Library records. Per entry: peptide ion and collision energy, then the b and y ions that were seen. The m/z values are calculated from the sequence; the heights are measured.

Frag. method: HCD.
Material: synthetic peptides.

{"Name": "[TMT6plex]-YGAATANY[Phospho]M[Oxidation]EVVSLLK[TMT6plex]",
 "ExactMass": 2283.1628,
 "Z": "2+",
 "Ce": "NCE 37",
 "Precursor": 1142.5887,
 "ms2": [[376.2757, 100, "y(1)"], [393.2336, 39, "b(1)"], [450.2550, 30, "b(2)"], [489.3598, 48, "y(2)"], [521.2921, 54, "b(3)"], [592.3292, 52, "b(4)"], [602.4438, 26, "y(3)"], [689.4759, 64, "y(4)"], [693.3769, 40, "b(5)"], [764.4140, 26, "b(6)"], [788.5443, 29, "y(5)"], [878.4570, 24, "b(7)"], [887.6127, 12, "y(6)"], [1016.6553, 9, "y(7)"], [1121.4866, 12, "b(8)"], [1268.5220, 1, "b(9)"], [1397.5646, 3, "b(10)"], [1496.6331, 2, "b(11)"], [1595.7014, 2, "b(12)"], [1692.8481, 2, "y(12)"]]}

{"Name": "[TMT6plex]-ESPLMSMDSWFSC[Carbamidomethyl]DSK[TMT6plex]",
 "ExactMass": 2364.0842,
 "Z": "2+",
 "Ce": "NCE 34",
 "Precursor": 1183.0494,
 "ms2": [[359.2128, 47, "b(1)"], [376.2757, 17, "y(1)"], [446.2448, 53, "b(2)"], [463.3078, 100, "y(2)"], [543.2976, 3, "b(3)"], [578.3347, 11, "y(3)"], [656.3817, 28, "b(4)"], [738.3654, 11, "y(4)"], [787.4221, 25, "b(5)"], [825.3974, 28, "y(5)"], [874.4542, 11, "b(6)"], [960.4306, 3, "y(14)²⁺"], [972.4658, 19, "y(6)"], [1005.4946, 6, "b(7)"], [1120.5216, 33, "b(8)"], [1158.5452, 8, "y(7)"], [1207.5536, 6, "b(9)"], [1245.5771, 25, "y(8)"], [1360.6041, 6, "y(9)"], [1393.6329, 3, "b(10)"], [1491.6445, 3, "y(10)"], [1578.6766, 6, "y(11)"]]}

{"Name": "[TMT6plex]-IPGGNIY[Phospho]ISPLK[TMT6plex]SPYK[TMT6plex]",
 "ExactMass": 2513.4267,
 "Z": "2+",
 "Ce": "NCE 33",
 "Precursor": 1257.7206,
 "ms2": [[343.2543, 82, "b(1)"], [376.2757, 23, "y(1)"], [497.3285, 5, "b(3)"], [554.3500, 4, "b(4)"], [636.3918, 24, "y(3)"], [668.3929, 7, "b(5)"], [689.4290, 3, "y(8)²⁺"], [723.4238, 20, "y(4)"], [781.4769, 9, "b(6)"], [896.5123, 4, "b(12)²⁺"], [940.0284, 3, "b(13)²⁺"], [1009.5601, 3, "y(13)²⁺"], [1024.5066, 3, "b(7)"], [1070.0864, 3, "b(15)²⁺"], [1080.6818, 11, "y(5)"], [1086.5972, 100, "y(15)²⁺"], [1137.5907, 7, "b(8)"], [1224.6227, 4, "b(9)"], [1290.8186, 18, "y(7)"], [1377.8506, 12, "y(8)"], [1434.7595, 3, "b(11)"], [1490.9347, 5, "y(9)"], [1792.0175, 4, "b(12)"]]}

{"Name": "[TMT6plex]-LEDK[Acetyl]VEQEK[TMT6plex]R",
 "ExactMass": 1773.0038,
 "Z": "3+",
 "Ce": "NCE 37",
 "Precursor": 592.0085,
 "ms2": [[175.1190, 65, "y(1)"], [266.6920, 36, "y(2)²⁺"], [331.2133, 5, "y(3)²⁺"], [343.2543, 26, "b(1)"], [379.2183, 10, "b(4)²⁺"], [395.2426, 54, "y(4)²⁺"], [428.7525, 2, "b(5)²⁺"], [459.7639, 7, "y(5)²⁺"], [472.2969, 17, "b(2)"], [509.2982, 8, "y(6)²⁺"], [532.3768, 6, "y(2)"], [587.3238, 80, "b(3)"], [594.3509, 100, "y(7)²⁺"], [651.8644, 17, "y(8)²⁺"], [661.4194, 3, "y(3)"], [716.3857, 21, "y(9)²⁺"], [757.4293, 47, "b(4)"], [789.4780, 6, "y(4)"], [800.4534, 33, "b(9)²⁺"], [856.4977, 18, "b(5)"], [918.5206, 9, "y(5)"], [985.5403, 13, "b(6)"], [1017.5891, 4, "y(6)"], [1113.5989, 4, "b(7)"], [1187.6946, 1, "y(7)"], [1242.6415, 4, "b(8)"], [1302.7214, 1, "y(8)"], [1431.7640, 2, "y(9)"]]}

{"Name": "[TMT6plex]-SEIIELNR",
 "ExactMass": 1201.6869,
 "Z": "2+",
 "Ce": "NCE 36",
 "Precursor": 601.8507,
 "ms2": [[175.1190, 73, "y(1)"], [289.1619, 12, "y(2)"], [317.2022, 18, "b(1)"], [402.2459, 58, "y(3)"], [446.2448, 55, "b(2)"], [531.2885, 6, "y(4)"], [559.3289, 79, "b(3)"], [644.3726, 18, "y(5)"], [672.4130, 61, "b(4)"], [757.4567, 27, "y(6)"], [801.4556, 100, "b(5)"], [886.4993, 15, "y(7)"], [914.5396, 24, "b(6)"], [1028.5825, 21, "b(7)"]]}